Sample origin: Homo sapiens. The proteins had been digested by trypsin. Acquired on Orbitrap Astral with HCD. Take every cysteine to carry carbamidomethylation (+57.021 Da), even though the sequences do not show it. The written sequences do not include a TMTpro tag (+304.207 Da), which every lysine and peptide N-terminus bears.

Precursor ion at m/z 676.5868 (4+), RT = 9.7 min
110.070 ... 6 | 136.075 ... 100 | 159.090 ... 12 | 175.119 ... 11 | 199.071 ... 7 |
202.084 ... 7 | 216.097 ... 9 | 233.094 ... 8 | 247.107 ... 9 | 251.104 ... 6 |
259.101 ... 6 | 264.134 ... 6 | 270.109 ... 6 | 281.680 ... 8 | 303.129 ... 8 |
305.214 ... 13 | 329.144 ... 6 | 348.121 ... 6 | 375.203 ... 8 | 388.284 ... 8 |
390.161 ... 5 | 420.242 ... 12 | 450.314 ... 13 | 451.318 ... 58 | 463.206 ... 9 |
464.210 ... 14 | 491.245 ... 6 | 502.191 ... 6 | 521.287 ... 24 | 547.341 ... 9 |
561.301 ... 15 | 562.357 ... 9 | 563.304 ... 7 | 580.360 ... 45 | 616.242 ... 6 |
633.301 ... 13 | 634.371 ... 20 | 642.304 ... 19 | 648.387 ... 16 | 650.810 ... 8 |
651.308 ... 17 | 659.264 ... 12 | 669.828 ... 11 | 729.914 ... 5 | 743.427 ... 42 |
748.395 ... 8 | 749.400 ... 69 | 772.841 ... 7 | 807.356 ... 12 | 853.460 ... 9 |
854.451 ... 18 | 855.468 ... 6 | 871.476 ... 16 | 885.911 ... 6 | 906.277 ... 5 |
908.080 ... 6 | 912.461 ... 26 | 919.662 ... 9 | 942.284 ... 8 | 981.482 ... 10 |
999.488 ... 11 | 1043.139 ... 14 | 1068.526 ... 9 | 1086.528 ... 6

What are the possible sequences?
DTLDYSSNTMESALQYEK
Estimated probability: 99%
Alternative assignments: none

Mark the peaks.
451.318: y1, 580.360: y2, 743.427: y3, 871.476: y4, 420.242: b1, 521.287: b2, 634.371: b3, 749.400: b4, 912.461: b5, 999.488: b6, 1086.528: b7, 562.357: y2-H2O, 281.680: y2-H2O++, 853.460: y4-H2O, 854.451: y4-NH3, 563.304: y7-NH3++, 981.482: b6-H2O, 1068.526: b7-H2O, 216.097: int. NT, 233.094: int. TM, 251.104: int. YS, 303.129: int. SNT, 348.121: int. MES, 390.161: int. SSNT, 136.075: Imm-Y, 305.214: intact tag

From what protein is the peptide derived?
Cysteine--tRNA ligase, cytoplasmic (CARS1, P49589), residues 440 to 457.

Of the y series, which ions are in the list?
y1, y2, y3 and y4.

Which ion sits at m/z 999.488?
Assignment for m/z 999.488: b6, i.e. the first 6 residues (DTLDYS), charge 1+.

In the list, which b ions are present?
b1, b2, b3, b4, b5, b6 and b7.